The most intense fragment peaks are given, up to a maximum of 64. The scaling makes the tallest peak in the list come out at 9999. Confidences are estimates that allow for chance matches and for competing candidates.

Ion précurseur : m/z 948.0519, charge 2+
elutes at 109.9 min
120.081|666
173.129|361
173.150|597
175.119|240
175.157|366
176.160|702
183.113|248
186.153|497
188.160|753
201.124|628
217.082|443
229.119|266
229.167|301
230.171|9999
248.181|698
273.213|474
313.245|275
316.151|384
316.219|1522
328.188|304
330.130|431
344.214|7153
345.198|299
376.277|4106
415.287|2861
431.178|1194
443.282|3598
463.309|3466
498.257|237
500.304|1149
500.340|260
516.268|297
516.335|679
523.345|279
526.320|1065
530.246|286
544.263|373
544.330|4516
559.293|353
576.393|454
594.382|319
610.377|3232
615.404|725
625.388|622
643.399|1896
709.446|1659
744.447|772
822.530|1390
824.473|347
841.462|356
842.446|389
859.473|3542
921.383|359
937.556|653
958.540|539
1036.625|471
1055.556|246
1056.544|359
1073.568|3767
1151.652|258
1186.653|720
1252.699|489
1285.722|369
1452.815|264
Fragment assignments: y1 376.277, y2 463.309, y3 610.377, y4 709.446, y5 822.530, y6 937.556, y7 1036.625, y8 1151.652, y9 1252.699, y11 1452.815, b1 344.214, b2 443.282, b3 544.330, b4 643.399, b5 744.447, b6 859.473, b7 958.540, b8 1073.568, b9 1186.653, b10 1285.722, b3-H2O 526.320, b4-H2O 625.388, b6-H2O 841.462, b6-NH3 842.446, b8-H2O 1055.556, b8-NH3 1056.544, a1 316.219, a2 415.287, a3 516.335, a4 615.404, int. VT-CO 173.129, int. VT-H2O 183.113, int. VT 201.124, int. TD 217.082, int. DI 229.119, int. VTD 316.151, int. VDI 328.188, int. DVD 330.130, int. TDVD 431.178, imm F 120.081, whole tag 230.171
Proposed peptide: [TMT6plex]-NVTVTDVDIVFSK[TMT6plex]
Confidence in the match: 99%
Mods: a TMT 6/10/11-plex tag on the N-terminus and a TMT 6/10/11-plex tag on K13; Calculated mass: 1894.0817 Da; Precursor error: +4.0 ppm; Matched intensity: 87%; Cleavages seen: 12 of 12; Protein's organism: Mus musculus; Order not shown by the fragments: none

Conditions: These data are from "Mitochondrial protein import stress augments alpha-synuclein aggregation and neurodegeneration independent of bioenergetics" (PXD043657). The material is from Mus musculus. Experimental condition: material: spinal cord, Triton X-100 insoluble fraction; extract: 0.5% Triton X-100 insoluble fraction. Digestion: trypsin. Tandem mass spectra were obtained on Orbitrap Fusion Lumos.